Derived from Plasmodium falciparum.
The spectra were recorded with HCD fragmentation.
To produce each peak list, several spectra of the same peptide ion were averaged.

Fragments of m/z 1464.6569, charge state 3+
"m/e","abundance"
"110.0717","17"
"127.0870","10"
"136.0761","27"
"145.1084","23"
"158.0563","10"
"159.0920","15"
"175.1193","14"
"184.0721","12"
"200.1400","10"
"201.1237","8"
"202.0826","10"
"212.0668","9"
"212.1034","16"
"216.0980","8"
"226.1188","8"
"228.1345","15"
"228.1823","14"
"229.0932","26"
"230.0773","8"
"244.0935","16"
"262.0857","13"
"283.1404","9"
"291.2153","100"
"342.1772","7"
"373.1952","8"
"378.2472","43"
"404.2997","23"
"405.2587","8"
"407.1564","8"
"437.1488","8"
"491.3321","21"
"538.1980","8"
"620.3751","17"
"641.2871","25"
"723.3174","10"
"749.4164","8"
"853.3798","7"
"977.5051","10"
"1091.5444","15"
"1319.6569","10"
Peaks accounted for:
291.2153,y(1)
378.2472,y(2)
491.3321,y(3)
620.3751,y(4)
749.4164,y(5)
977.5051,y(7)
1091.5444,y(8)
1319.6569,y(10)
373.1952,b(2)
641.2871,b(10)²⁺
184.0721,int. NS-H2O
200.1400,int. IN-CO
201.1237,int. VT
202.0826,int. NS
216.0980,int. NE-CO
228.1345,int. IN
229.0932,int. NN
244.0935,int. NE
262.0857,int. TC[+57.0215]
342.1772,int. INN
407.1564,int. NEY
437.1488,int. C[+57.0215]FE
538.1980,int. TC[+57.0215]FE
110.0717,Imm-H
136.0761,Imm-Y
159.0920,Imm-W
145.1084,tag ion
Assignment: [+144.1021]-NNHNNNSVNEYVTC[+57.0215]FEWMNSNNFVDINNNEELSK[+144.1021]
Posterior probability: 90%
PTMs: an iTRAQ 4-plex tag on the N-terminus, carbamidomethylation on C14 and an iTRAQ 4-plex tag on K34
Molecular formula: C180[13C]6H275N53[15N]2O65S2
Calculated mass: 4390.9487 Da
Matched intensity: 77%
Bonds covered: 10 of 33